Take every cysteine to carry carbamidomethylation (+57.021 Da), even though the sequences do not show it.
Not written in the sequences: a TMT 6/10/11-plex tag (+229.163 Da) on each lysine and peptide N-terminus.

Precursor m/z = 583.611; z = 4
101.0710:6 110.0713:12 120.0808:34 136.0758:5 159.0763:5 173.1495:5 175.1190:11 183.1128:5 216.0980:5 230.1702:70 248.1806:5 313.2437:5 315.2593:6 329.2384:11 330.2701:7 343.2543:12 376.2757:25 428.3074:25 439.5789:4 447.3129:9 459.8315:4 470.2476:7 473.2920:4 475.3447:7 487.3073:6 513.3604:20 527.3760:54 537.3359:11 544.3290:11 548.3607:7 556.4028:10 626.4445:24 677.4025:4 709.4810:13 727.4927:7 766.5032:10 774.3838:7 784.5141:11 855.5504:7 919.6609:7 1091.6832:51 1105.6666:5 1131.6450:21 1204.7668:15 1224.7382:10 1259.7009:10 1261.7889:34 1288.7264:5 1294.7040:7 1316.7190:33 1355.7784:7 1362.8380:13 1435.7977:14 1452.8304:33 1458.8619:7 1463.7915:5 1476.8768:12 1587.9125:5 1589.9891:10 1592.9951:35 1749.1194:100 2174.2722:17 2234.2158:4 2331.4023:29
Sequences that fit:
1. VVVVTGANTGIGKETAK, probability 99%
PTMs: only the fixed ones | Theoretical neutral mass: 2330.4142 Da | Matched intensity: 45% | Bond coverage: 15 of 16 | Protein: Retinol dehydrogenase 11 (RDH11, Q8TC12) | Neutral mass: 2330.415 Da
Fragment ions: 230.1702 = tag ion; 527.3760 = b3; 1091.6832 = y6; 1261.7889 = y8; 428.3074 = b2; 376.2757 = y1; 626.4445 = b4; 1204.7668 = y7; 1362.8380 = y9; 709.4810 = b5-H2O; 1476.8768 = y10; 784.5141 = b6; 329.2384 = b1; 544.3290 = int GKE; 537.3359 = y6-H2O^2; 766.5032 = b6-H2O; 447.3129 = y2; 548.3607 = y3; 1458.8619 = y10-H2O; 727.4927 = b5; 855.5504 = b7; 1587.9125 = y12-NH3; 677.4025 = y4

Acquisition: The biological source of the sample is Homo sapiens. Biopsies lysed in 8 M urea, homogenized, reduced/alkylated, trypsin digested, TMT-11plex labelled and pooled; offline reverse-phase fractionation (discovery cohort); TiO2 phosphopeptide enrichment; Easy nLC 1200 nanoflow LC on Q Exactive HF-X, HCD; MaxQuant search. Recorded for this sample: material: esophageal biopsy; multiplexed: Barrett's esophagus, paired adjacent normal and non-Barrett's control biopsies. The digesting enzyme was trypsin. Note that the instrument was Q Exactive HF-X. The software merged each recognised isotope cluster into one peak at charge 1.